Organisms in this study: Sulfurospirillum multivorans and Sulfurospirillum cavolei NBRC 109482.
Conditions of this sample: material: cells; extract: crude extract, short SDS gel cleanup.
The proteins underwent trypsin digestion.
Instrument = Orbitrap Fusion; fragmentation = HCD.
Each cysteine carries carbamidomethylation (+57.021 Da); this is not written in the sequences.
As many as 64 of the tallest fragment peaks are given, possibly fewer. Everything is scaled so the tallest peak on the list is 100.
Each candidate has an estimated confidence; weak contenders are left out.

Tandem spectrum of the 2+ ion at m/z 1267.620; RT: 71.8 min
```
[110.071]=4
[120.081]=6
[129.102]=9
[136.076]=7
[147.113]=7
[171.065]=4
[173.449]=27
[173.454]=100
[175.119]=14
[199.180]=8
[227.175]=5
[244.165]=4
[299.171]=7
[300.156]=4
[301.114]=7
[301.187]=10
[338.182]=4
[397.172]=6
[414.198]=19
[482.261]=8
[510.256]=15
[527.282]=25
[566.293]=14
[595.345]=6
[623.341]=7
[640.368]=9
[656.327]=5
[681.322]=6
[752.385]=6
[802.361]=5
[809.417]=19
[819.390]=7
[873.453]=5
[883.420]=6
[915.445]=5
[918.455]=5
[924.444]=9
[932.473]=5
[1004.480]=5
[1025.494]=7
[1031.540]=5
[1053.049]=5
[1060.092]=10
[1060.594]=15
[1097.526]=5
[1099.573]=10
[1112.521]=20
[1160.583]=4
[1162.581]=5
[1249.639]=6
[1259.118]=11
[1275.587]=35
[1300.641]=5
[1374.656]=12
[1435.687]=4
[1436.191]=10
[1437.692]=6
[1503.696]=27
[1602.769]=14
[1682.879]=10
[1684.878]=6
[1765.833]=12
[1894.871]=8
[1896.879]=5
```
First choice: LLDNAIEYVEVYSTDKDEVYR
Conf.: almost certain
PTMs: none; Calculated mass: 2533.2224 Da; Intensity explained: 51%; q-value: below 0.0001; Protein's organism: Sulfurospirillum multivorans; Order not fixed by the main ion series: D3-A5, E18-V19
Identified fragments:
- y1, 175.119
- y2, 338.182
- y4, 566.293
- y5, 681.322
- y6, 809.417
- y7, 924.444
- y8, 1025.494
- y9, 1112.521
- y10, 1275.587
- y11, 1374.656
- y12, 1503.696
- y13, 1602.769
- y14, 1765.833
- y14 2+, 883.420
- y15, 1894.871
- y16 2+, 1004.480
- b2, 227.175
- b5, 527.282
- b6, 640.368
- b8, 932.473
- b9, 1031.540
- b10, 1160.583
- b5-NH3, 510.256
- b6-NH3, 623.341
- b7-NH3, 752.385
- b8-NH3, 915.445
- b16-H2O 2+, 918.455
- a2, 199.180
- internal-NAI, 299.171
- internal-DNA, 301.114
- internal-LDNA, 414.198
- Y immonium, 136.076